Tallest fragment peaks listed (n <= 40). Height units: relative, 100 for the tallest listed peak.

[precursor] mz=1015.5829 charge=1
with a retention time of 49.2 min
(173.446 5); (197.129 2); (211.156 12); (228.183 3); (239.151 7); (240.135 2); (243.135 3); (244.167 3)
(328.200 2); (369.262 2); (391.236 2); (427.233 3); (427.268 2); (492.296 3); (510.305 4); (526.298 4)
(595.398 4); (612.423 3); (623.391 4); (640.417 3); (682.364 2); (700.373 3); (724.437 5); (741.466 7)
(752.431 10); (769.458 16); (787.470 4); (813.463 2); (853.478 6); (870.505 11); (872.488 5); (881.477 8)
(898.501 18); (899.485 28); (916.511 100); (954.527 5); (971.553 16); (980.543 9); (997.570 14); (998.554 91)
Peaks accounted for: nothing assigned
Call: unidentified

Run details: organism=Homo sapiens. Which protease was used? None; the peptides were measured undigested. The experiment used Orbitrap Fusion as its mass spectrometer.